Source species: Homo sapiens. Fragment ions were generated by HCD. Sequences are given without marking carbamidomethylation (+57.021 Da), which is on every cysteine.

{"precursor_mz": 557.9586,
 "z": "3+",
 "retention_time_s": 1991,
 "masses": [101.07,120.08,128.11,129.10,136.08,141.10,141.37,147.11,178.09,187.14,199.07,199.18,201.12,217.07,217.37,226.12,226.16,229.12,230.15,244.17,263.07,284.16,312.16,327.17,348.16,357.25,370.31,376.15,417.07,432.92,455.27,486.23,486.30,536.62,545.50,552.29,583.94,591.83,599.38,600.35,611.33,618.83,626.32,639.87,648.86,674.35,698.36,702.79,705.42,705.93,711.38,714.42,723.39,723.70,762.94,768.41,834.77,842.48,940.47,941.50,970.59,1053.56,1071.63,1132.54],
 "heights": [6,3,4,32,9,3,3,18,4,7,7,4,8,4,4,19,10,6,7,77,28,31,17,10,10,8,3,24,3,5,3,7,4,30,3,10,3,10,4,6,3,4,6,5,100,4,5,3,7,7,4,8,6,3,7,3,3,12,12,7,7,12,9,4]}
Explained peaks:
m/z 147.11: y1
m/z 244.17: y2
m/z 648.86: y11^2+
m/z 263.07: b2
m/z 376.15: b3
m/z 129.10: y1-H2O
m/z 226.16: y2-H2O
m/z 199.07: b2-CH4SO
m/z 312.16: b3-CH4SO
m/z 348.16: a3
m/z 536.62: parent-CH4SO^3+
m/z 201.12: internal DI-CO
m/z 226.12: internal PQ
m/z 229.12: internal DI
m/z 327.17: internal PQT
m/z 101.07: Imm-Q
Likeliest peptide: M(ox)DIPQTKQDLELPK
Est. probability: 90%
Alternative assignments: none
PTMs: oxidation on M1 | Molecular formula: C72H122N18O25S | Theoretical neutral mass: 1670.8549 Da | Share of listed intensity explained: 58% | Backbone bonds with an ion: 4 of 13 | Taxon: Homo sapiens | Precursor neutral mass: 1670.854 Da | Residues whose order the peaks leave open: M1-D2, P4-L12